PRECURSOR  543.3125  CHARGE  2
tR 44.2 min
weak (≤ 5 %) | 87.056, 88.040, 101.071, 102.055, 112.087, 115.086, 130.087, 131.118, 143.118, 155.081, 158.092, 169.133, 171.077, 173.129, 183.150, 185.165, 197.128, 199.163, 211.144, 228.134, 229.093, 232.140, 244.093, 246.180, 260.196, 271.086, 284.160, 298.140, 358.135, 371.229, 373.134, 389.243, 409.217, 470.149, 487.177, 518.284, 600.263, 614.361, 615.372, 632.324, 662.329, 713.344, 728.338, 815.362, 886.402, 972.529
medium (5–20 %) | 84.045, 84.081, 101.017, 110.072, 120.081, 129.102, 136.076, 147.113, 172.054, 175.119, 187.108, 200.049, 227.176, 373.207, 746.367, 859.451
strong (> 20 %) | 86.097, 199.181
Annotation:
mz,ion
147.11,y1
260.20,y2
389.24,y3
518.28,y4
632.32,y5
746.37,y6
859.45,y7
972.53,y8
227.18,b2
129.10,y1-H2O
130.09,y1-NH3
371.23,y3-H2O
199.18,a2
228.13,int. LN
229.09,int. NN
244.09,int. NE
358.14,int. NNE
373.13,int. NEE
487.18,int. NNEE
84.05,imm E-H2O
84.08,imm K-NH3
86.10,imm L/I
87.06,imm N
102.06,imm E
Likeliest peptide: ILLNNEELK
ID confidence: 0.99
Monoisotopic mass: 1084.6128 Da | Precursor mass error: -2.2 ppm | Neutral mass: 1084.610 Da

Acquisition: enzyme=trypsin. These are HCD spectra acquired on Q Exactive.